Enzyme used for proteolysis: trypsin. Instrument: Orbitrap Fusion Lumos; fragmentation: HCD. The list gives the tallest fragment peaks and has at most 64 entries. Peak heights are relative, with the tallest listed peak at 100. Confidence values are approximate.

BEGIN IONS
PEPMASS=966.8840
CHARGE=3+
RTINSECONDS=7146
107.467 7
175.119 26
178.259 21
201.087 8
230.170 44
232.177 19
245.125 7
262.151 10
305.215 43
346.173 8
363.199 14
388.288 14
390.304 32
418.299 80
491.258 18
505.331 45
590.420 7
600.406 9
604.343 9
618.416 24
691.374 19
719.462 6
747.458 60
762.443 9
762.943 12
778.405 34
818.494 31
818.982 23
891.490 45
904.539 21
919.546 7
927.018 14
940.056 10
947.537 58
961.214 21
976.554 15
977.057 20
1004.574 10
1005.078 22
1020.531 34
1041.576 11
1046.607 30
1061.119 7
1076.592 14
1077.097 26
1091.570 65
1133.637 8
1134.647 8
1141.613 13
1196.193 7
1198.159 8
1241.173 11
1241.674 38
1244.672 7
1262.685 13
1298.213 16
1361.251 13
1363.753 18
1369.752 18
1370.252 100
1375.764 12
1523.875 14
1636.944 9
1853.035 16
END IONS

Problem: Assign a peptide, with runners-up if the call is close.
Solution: (+304.21)-LSLEAEVSELK(+304.21)AELSSLQTSR
Assignment confidence: 99%

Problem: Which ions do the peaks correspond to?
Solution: y1 (175.119), y2 (262.151), y3 (363.199), y4 (491.258), y5 (604.343), y6 (691.374), y7 (778.405), y8 (891.490), y9 (1020.531), y10 (1091.570), y11 (1523.875), y11++ (762.443), y12 (1636.944), y12++ (818.982), y14 (1853.035), y14++ (927.018), y15++ (976.554), y17++ (1076.592), y20++ (1241.173), b1 (418.299), b2 (505.331), b3 (618.416), b4 (747.458), b5 (818.494), b6 (947.537), b7 (1046.607), b8 (1133.637), b9 (1262.685), b10 (1375.764), b11++ (904.539), b12++ (940.056), b13++ (1004.574), b14++ (1061.119), y2-NH3 (245.125), y3-NH3 (346.173), b3-H2O (600.406), b9-H2O (1244.672), a1 (390.304), a3 (590.420), a4 (719.462), a6 (919.546), p-NH3+++ (961.214), internal-EA (201.087), cleaved tag (305.215), y11++ isotope (762.943), y15++ isotope (977.057), b13++ isotope (1005.078), y17++ isotope (1077.097), b8 isotope (1134.647)

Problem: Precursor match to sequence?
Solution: Theory gives m/z 966.8808; the error is then +3.3 ppm.

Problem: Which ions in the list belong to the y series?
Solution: y1, y2, y3, y4, y5, y6, y7, y8, y9, y10, y11, y12, y14, y15, y17 and y20.